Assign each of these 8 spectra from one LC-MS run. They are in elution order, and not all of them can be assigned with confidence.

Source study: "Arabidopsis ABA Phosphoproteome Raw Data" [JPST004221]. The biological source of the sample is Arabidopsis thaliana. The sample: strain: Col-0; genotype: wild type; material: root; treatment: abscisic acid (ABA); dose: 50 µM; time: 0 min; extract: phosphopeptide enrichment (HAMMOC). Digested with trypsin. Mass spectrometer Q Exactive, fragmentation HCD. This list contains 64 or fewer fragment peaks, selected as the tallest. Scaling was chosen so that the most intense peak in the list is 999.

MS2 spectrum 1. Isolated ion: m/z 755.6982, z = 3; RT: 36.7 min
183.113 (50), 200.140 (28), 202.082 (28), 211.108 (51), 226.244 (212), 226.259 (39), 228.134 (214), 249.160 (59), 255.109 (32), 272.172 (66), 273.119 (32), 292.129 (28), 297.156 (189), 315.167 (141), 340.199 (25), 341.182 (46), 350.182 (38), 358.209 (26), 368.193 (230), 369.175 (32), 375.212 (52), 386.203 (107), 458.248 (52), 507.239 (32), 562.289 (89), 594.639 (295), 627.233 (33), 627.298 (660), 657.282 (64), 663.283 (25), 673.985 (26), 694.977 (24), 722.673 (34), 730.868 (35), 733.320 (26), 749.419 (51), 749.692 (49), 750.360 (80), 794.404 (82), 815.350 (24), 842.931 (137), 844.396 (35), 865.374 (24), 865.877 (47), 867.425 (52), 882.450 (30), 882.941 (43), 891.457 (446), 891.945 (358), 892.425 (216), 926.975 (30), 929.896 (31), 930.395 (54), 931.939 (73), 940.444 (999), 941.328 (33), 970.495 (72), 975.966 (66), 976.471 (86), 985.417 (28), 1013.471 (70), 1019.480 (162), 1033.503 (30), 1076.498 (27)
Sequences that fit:
  LNSAPPPSSNTSVPS[+79.9663]PSHRPR | 0.90
Bonds covered: 7 of 20
Order taken from the database: P5-V13, P14-S15, P16-R19, P20-R21
Peak assignments:
183.113 50 unknown
200.140 28 a2
202.082 28 int NS
211.108 51 b2-NH3
226.244 212 unknown
226.259 39 unknown
228.134 214 b2
249.160 59 unknown
255.109 32 int NSA-H2O
272.172 66 y2
273.119 32 int NSA
292.129 28 unknown
297.156 189 b3-H2O
315.167 141 b3
340.199 25 unknown
341.182 46 unknown
350.182 38 unknown
358.209 26 a4
368.193 230 b4-H2O
369.175 32 b4-NH3
375.212 52 y6++
386.203 107 b4
458.248 52 y8-H3PO4++
507.239 32 y8++
562.289 89 unknown
594.639 295 unknown
627.233 33 unknown
627.298 660 unknown
657.282 64 unknown
663.283 25 unknown
673.985 26 unknown
694.977 24 unknown
722.673 34 unknown
730.868 35 unknown
733.320 26 unknown
749.419 51 y6
749.692 49 p-H2O+++
750.360 80 unknown
794.404 82 y15-H3PO4++
815.350 24 unknown
842.931 137 y16-H3PO4++
844.396 35 unknown
865.374 24 unknown
865.877 47 unknown
867.425 52 unknown
882.450 30 unknown
882.941 43 unknown
891.457 446 y17-H3PO4++
891.945 358 unknown
892.425 216 unknown
926.975 30 y18-H3PO4++
929.896 31 unknown
930.395 54 unknown
931.939 73 y17-NH3++
940.444 999 y17++
941.328 33 unknown
970.495 72 y19-H3PO4++
975.966 66 y18++
976.471 86 y18++ 13C
985.417 28 unknown
1013.471 70 y8
1019.480 162 y19++
1033.503 30 unknown
1076.498 27 y20++

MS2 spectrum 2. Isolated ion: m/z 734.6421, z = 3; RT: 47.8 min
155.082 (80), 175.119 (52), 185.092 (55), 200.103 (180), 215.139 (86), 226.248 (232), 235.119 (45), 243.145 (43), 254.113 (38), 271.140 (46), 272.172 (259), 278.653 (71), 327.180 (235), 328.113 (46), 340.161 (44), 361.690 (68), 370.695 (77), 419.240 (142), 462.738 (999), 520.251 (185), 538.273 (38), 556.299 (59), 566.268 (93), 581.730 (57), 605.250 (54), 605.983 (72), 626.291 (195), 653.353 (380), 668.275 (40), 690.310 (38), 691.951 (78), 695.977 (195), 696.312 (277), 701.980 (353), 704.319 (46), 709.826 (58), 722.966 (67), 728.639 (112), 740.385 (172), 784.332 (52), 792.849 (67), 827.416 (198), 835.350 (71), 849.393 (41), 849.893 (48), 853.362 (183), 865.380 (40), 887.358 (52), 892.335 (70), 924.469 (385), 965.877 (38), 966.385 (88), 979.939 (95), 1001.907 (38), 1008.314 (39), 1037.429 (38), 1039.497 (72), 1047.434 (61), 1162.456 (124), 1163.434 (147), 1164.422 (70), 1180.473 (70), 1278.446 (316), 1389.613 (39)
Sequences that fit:
  GAAASAHMSS[+79.9663]PDDPSSPHFPR | 0.90
  GAAASAHMS[+79.9663]SPDDPSSPHFPR | 0.05
Bonds covered: 15 of 20
Order taken from the database: G1-A2, S5-A6, M8-S10, P11-D12
Peak assignments for the leading candidate:
155.082 80 unknown
175.119 52 y1
185.092 55 int PS
200.103 180 b3
215.139 86 unknown
226.248 232 unknown
235.119 45 int PH
243.145 43 a4
254.113 38 unknown
271.140 46 b4
272.172 259 y2
278.653 71 y4++
327.180 235 y5++
328.113 46 int PDD
340.161 44 b5-H2O
361.690 68 y6-H2O++
370.695 77 y6++
419.240 142 y3
462.738 999 y8++
520.251 185 y9++
538.273 38 a7
556.299 59 y4
566.268 93 b7
581.730 57 unknown
605.250 54 unknown
605.983 72 unknown
626.291 195 y11++
653.353 380 y5
668.275 40 y18+++
690.310 38 unknown
691.951 78 y19+++
695.977 195 unknown
696.312 277 unknown
701.980 353 p-H3PO4+++
704.319 46 y13-H3PO4++
709.826 58 unknown
722.966 67 unknown
728.639 112 p-H2O+++
740.385 172 y6
784.332 52 unknown
792.849 67 unknown
827.416 198 y7
835.350 71 unknown
849.393 41 unknown
849.893 48 unknown
853.362 183 b10-H3PO4
865.380 40 unknown
887.358 52 y15++
892.335 70 b18++
924.469 385 y8
965.877 38 b19++
966.385 88 y17++
979.939 95 unknown
1001.907 38 y18++
1008.314 39 unknown
1037.429 38 y19++
1039.497 72 y9
1047.434 61 unknown
1162.456 124 unknown
1163.434 147 unknown
1164.422 70 unknown
1180.473 70 b13-H3PO4
1278.446 316 b13
1389.613 39 unknown

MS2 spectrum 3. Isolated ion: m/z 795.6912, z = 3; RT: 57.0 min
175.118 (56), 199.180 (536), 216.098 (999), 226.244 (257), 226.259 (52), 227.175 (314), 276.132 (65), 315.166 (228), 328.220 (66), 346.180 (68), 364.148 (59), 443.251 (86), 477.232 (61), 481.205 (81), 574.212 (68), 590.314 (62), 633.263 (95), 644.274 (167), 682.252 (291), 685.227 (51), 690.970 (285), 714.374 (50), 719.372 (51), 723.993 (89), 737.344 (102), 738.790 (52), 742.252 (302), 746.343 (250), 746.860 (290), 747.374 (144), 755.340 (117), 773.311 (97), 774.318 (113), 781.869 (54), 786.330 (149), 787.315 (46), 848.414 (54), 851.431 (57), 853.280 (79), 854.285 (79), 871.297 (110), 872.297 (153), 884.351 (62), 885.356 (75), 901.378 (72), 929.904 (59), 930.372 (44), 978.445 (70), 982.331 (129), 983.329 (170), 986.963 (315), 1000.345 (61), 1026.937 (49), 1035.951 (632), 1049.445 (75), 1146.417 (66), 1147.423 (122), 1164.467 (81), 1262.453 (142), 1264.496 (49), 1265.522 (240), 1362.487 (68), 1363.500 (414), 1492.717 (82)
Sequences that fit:
  TNVPDAQS[+79.9663]PGEMNLHTVETHK | 0.90
Bonds covered: 6 of 20
Order taken from the database: T1-N2, P4-D5, A6-S8, P9-L14, T16-K21
Peak assignments:
175.118 56 unknown
199.180 536 unknown
216.098 999 b2
226.244 257 unknown
226.259 52 unknown
227.175 314 unknown
276.132 65 unknown
315.166 228 b3
328.220 66 unknown
346.180 68 unknown
364.148 59 unknown
443.251 86 unknown
477.232 61 unknown
481.205 81 unknown
574.212 68 unknown
590.314 62 unknown
633.263 95 unknown
644.274 167 unknown
682.252 291 unknown
685.227 51 unknown
690.970 285 y18+++
714.374 50 y6
719.372 51 unknown
723.993 89 y19+++
737.344 102 unknown
738.790 52 unknown
742.252 302 unknown
746.343 250 unknown
746.860 290 y13++
747.374 144 unknown
755.340 117 unknown
773.311 97 unknown
774.318 113 unknown
781.869 54 unknown
786.330 149 unknown
787.315 46 unknown
848.414 54 unknown
851.431 57 y7
853.280 79 unknown
854.285 79 unknown
871.297 110 unknown
872.297 153 unknown
884.351 62 unknown
885.356 75 unknown
901.378 72 unknown
929.904 59 y16++
930.372 44 unknown
978.445 70 unknown
982.331 129 unknown
983.329 170 unknown
986.963 315 y18-H3PO4++
1000.345 61 unknown
1026.937 49 y18-H2O++
1035.951 632 y18++
1049.445 75 unknown
1146.417 66 unknown
1147.423 122 unknown
1164.467 81 unknown
1262.453 142 unknown
1264.496 49 unknown
1265.522 240 unknown
1362.487 68 unknown
1363.500 414 unknown
1492.717 82 y13

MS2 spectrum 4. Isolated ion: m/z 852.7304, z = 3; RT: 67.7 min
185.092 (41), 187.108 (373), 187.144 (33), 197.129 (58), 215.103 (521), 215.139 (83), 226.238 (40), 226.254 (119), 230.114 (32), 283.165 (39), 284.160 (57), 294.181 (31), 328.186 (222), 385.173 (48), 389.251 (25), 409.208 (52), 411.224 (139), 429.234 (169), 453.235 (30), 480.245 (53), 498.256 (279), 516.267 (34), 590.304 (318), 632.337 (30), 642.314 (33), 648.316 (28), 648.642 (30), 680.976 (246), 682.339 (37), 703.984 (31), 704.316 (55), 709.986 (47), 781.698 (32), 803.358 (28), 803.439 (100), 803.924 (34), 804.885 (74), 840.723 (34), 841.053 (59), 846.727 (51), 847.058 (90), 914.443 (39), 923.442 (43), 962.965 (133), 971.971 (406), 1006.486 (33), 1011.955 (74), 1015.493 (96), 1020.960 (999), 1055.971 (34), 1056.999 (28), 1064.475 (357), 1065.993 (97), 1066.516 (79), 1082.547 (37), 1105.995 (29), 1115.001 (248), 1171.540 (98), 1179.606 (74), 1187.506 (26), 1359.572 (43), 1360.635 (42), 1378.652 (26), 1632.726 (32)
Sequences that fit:
  DVLTSPPVDSSVTAATS[+79.9663]SENEKNK | 0.35
  DVLTSPPVDSSVTAATSS[+79.9663]ENEKNK | 0.35
  DVLTSPPVDSSVTAAT[+79.9663]SSENEKNK | 0.15
Peak assignments for the leading candidate:
185.092 41 int SP
187.108 373 a2
187.144 33 int LT-CO
197.129 58 int PV
215.103 521 b2
215.139 83 int LT
226.238 40 unknown
226.254 119 unknown
230.114 32 unknown
283.165 39 unknown
284.160 57 unknown
294.181 31 int PPV
328.186 222 b3
385.173 48 unknown
389.251 25 y3
409.208 52 int PPVD
411.224 139 b4-H2O
429.234 169 b4
453.235 30 unknown
480.245 53 unknown
498.256 279 b5-H2O
516.267 34 b5
590.304 318 unknown
632.337 30 y5
642.314 33 unknown
648.316 28 unknown
648.642 30 unknown
680.976 246 unknown
682.339 37 unknown
703.984 31 unknown
704.316 55 unknown
709.986 47 unknown
781.698 32 unknown
803.358 28 unknown
803.439 100 unknown
803.924 34 unknown
804.885 74 unknown
840.723 34 unknown
841.053 59 unknown
846.727 51 p-H2O+++
847.058 90 p-NH3+++
914.443 39 unknown
923.442 43 y18-H3PO4++
962.965 133 unknown
971.971 406 y19-H3PO4++
1006.486 33 unknown
1011.955 74 y19-H2O++
1015.493 96 y20-H3PO4++
1020.960 999 y19++
1055.971 34 y20-NH3++
1056.999 28 unknown
1064.475 357 y20++
1065.993 97 unknown
1066.516 79 unknown
1082.547 37 unknown
1105.995 29 y21-H2O++
1115.001 248 y21++
1171.540 98 y22++
1179.606 74 unknown
1187.506 26 unknown
1359.572 43 y12
1360.635 42 unknown
1378.652 26 unknown
1632.726 32 y15

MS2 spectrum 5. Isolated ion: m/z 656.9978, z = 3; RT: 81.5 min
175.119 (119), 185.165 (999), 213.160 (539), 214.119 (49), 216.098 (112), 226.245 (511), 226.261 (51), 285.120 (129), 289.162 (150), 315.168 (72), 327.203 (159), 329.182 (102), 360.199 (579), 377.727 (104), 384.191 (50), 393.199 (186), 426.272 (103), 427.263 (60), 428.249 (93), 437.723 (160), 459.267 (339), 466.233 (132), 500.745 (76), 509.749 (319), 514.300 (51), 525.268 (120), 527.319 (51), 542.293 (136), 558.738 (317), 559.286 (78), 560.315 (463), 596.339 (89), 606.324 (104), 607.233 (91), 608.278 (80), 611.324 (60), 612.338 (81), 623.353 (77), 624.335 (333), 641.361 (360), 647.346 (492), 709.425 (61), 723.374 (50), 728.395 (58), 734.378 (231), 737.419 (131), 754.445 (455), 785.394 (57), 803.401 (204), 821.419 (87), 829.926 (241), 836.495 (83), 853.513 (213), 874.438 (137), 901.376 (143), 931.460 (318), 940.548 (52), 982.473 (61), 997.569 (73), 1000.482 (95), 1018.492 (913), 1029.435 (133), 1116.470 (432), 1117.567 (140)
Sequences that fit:
  LVGGVTNLVSGAS[+79.9663]SSTVANR | 0.98
Bonds covered: 17 of 19
Order taken from the database: L1-V2
Peak assignments:
175.119 119 y1
185.165 999 a2
213.160 539 b2
214.119 49 int VGG
216.098 112 int TN
226.245 511 unknown
226.261 51 unknown
285.120 129 unknown
289.162 150 y2
315.168 72 int VTN
327.203 159 b4
329.182 102 int TNL
360.199 579 y3
377.727 104 unknown
384.191 50 unknown
393.199 186 unknown
426.272 103 b5
427.263 60 unknown
428.249 93 int VTNL
437.723 160 y9-H3PO4++
459.267 339 y4
466.233 132 y10-H3PO4++
500.745 76 unknown
509.749 319 y11-H3PO4++
514.300 51 unknown
525.268 120 unknown
527.319 51 b6
542.293 136 unknown
558.738 317 y11++
559.286 78 y12-H3PO4++
560.315 463 y5
596.339 89 unknown
606.324 104 unknown
607.233 91 unknown
608.278 80 y12++
611.324 60 unknown
612.338 81 unknown
623.353 77 b7-H2O
624.335 333 p-H3PO4+++
641.361 360 b7
647.346 492 y6
709.425 61 unknown
723.374 50 y15-H3PO4++
728.395 58 unknown
734.378 231 y7
737.419 131 b8-NH3
754.445 455 b8
785.394 57 unknown
803.401 204 y8-H3PO4
821.419 87 unknown
829.926 241 y18-H3PO4++
836.495 83 b9-NH3
853.513 213 b9
874.438 137 y9-H3PO4
901.376 143 y8
931.460 318 y10-H3PO4
940.548 52 b10
982.473 61 unknown
997.569 73 b11
1000.482 95 unknown
1018.492 913 y11-H3PO4
1029.435 133 y10
1116.470 432 y11
1117.567 140 y12-H3PO4

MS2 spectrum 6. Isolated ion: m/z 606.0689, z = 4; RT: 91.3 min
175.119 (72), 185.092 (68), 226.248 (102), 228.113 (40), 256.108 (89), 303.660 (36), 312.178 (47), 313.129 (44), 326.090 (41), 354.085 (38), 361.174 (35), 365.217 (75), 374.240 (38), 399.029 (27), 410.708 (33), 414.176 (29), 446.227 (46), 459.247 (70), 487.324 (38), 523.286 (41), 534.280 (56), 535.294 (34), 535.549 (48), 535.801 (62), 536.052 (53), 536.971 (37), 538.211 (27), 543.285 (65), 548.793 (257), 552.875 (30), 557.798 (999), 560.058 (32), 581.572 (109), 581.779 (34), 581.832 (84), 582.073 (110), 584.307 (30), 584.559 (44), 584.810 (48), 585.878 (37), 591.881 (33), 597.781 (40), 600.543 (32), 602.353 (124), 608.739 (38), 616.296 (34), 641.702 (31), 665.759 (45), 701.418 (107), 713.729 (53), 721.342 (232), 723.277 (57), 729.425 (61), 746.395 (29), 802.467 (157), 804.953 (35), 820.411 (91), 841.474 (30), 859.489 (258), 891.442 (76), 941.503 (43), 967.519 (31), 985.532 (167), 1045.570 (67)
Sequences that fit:
  SPSFS[+79.9663]VKPELSIKPDPESLKR | 0.45
  SPS[+79.9663]FSVKPELSIKPDPESLKR | 0.25
  S[+79.9663]PSFSVKPELSIKPDPESLKR | 0.10
  SPSFSVKPELS[+79.9663]IKPDPESLKR | 0.05
Peak assignments for the leading candidate:
175.119 72 y1
185.092 68 b2
226.248 102 unknown
228.113 40 unknown
256.108 89 unknown
303.660 36 unknown
312.178 47 unknown
313.129 44 unknown
326.090 41 unknown
354.085 38 unknown
361.174 35 unknown
365.217 75 y6++
374.240 38 unknown
399.029 27 unknown
410.708 33 unknown
414.176 29 unknown
446.227 46 unknown
459.247 70 unknown
487.324 38 unknown
523.286 41 unknown
534.280 56 unknown
535.294 34 unknown
535.549 48 unknown
535.801 62 unknown
536.052 53 unknown
536.971 37 y14+++
538.211 27 unknown
543.285 65 unknown
548.793 257 unknown
552.875 30 unknown
557.798 999 unknown
560.058 32 unknown
581.572 109 p-H3PO4++++
581.779 34 unknown
581.832 84 unknown
582.073 110 unknown
584.307 30 y20++++
584.559 44 y20++++ 13C
584.810 48 y20++++ 13C2
585.878 37 unknown
591.881 33 unknown
597.781 40 unknown
600.543 32 unknown
602.353 124 unknown
608.739 38 unknown
616.296 34 unknown
641.702 31 unknown
665.759 45 unknown
701.418 107 unknown
713.729 53 unknown
721.342 232 unknown
723.277 57 unknown
729.425 61 y6
746.395 29 y19+++
802.467 157 unknown
804.953 35 y14++
820.411 91 unknown
841.474 30 unknown
859.489 258 unknown
891.442 76 unknown
941.503 43 y8
967.519 31 unknown
985.532 167 unknown
1045.570 67 unknown

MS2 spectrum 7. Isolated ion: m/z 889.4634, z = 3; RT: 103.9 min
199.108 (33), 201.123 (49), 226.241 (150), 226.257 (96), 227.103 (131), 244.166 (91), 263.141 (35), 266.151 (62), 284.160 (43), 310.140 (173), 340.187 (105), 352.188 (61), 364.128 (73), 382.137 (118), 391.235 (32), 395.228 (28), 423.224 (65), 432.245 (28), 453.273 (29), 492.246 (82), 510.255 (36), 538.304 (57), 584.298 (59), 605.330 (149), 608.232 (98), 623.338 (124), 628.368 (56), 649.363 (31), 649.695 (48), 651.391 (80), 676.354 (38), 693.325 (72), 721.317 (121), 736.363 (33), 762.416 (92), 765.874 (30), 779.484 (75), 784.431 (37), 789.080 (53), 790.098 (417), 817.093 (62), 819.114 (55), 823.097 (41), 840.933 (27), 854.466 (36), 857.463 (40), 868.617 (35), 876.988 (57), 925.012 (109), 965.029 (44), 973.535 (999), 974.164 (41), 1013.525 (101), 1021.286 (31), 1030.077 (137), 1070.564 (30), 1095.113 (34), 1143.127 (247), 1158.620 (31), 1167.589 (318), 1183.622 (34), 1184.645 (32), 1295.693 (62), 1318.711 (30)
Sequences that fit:
  IST[+79.9663]PELPPPVFIKPESPEPVSTPK | 0.90
Bonds covered: 11 of 23
Order taken from the database: I1-S2, P4-E5, P8-I12, P14-S16, P17-E18, P19-V20, S21-T22, P23-K24
Peak assignments:
199.108 33 int TP
201.123 49 b2
226.241 150 unknown
226.257 96 unknown
227.103 131 int PE
244.166 91 y2
263.141 35 unknown
266.151 62 unknown
284.160 43 b3-H3PO4
310.140 173 unknown
340.187 105 int PEL
352.188 61 unknown
364.128 73 b3-H2O
382.137 118 b3
391.235 32 int PPPV
395.228 28 unknown
423.224 65 int PEPV
432.245 28 y4
453.273 29 unknown
492.246 82 unknown
510.255 36 b5-H3PO4
538.304 57 int PPPVF
584.298 59 y11++
605.330 149 unknown
608.232 98 b5
623.338 124 b6-H3PO4
628.368 56 y6
649.363 31 unknown
649.695 48 unknown
651.391 80 int PPPVFI
676.354 38 unknown
693.325 72 a6
721.317 121 b6
736.363 33 unknown
762.416 92 y21+++
765.874 30 unknown
779.484 75 unknown
784.431 37 unknown
789.080 53 unknown
790.098 417 unknown
817.093 62 unknown
819.114 55 unknown
823.097 41 unknown
840.933 27 unknown
854.466 36 y8
857.463 40 unknown
868.617 35 unknown
876.988 57 unknown
925.012 109 y17++
965.029 44 y18-NH3++
973.535 999 y18++
974.164 41 unknown
1013.525 101 unknown
1021.286 31 unknown
1030.077 137 y19++
1070.564 30 unknown
1095.113 34 unknown
1143.127 247 y21++
1158.620 31 unknown
1167.589 318 y11
1183.622 34 unknown
1184.645 32 y22-H3PO4++
1295.693 62 y12
1318.711 30 unknown

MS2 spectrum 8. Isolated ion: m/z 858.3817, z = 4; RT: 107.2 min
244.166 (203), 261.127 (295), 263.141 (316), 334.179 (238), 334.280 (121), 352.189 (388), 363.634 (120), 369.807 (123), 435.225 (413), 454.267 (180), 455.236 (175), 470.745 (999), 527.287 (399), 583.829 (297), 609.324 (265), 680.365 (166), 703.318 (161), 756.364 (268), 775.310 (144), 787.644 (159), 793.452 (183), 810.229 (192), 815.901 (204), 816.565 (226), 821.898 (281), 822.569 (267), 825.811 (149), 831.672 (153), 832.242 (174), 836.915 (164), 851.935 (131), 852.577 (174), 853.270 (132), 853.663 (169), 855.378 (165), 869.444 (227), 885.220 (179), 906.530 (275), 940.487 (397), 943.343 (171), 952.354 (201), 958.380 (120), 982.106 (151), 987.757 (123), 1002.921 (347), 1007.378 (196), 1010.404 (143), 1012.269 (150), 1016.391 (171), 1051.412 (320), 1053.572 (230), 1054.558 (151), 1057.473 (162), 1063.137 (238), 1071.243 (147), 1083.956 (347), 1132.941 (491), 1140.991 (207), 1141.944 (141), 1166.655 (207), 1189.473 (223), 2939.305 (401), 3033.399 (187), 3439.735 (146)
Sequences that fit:
  LM[+15.9949]PEPTAIALLYAQQQQM[+15.9949]TTHDNMGS[+79.9663]GSER | 0.40
  LM[+15.9949]PEPTAIALLYAQQQQMT[+79.9663]THDNM[+15.9949]GSGSER | 0.15
  LM[+15.9949]PEPTAIALLYAQQQQM[+15.9949]TTHDNMGSGS[+79.9663]ER | 0.15
  LM[+15.9949]PEPTAIALLYAQQQQM[+15.9949]TT[+79.9663]HDNMGSGSER | 0.10
Peak assignments for the leading candidate:
244.166 203 unknown
261.127 295 b2
263.141 316 unknown
334.179 238 unknown
334.280 121 unknown
352.189 388 unknown
363.634 120 unknown
369.807 123 unknown
435.225 413 unknown
454.267 180 int PTAIA
455.236 175 unknown
470.745 999 unknown
527.287 399 unknown
583.829 297 unknown
609.324 265 int PEPTAI
680.365 166 unknown
703.318 161 unknown
756.364 268 b7
775.310 144 unknown
787.644 159 unknown
793.452 183 unknown
810.229 192 unknown
815.901 204 unknown
816.565 226 unknown
821.898 281 unknown
822.569 267 unknown
825.811 149 unknown
831.672 153 unknown
832.242 174 unknown
836.915 164 unknown
851.935 131 unknown
852.577 174 unknown
853.270 132 unknown
853.663 169 unknown
855.378 165 unknown
869.444 227 b8
885.220 179 unknown
906.530 275 unknown
940.487 397 b9
943.343 171 y16-NH3++
952.354 201 unknown
958.380 120 unknown
982.106 151 y26+++
987.757 123 unknown
1002.921 347 unknown
1007.378 196 y17-NH3++
1010.404 143 unknown
1012.269 150 unknown
1016.391 171 unknown
1051.412 320 y18++
1053.572 230 b10
1054.558 151 unknown
1057.473 162 y28+++
1063.137 238 unknown
1071.243 147 unknown
1083.956 347 y19-H3PO4++
1132.941 491 y19++
1140.991 207 unknown
1141.944 141 unknown
1166.655 207 b11
1189.473 223 y20++
2939.305 401 unknown
3033.399 187 unknown
3439.735 146 unknown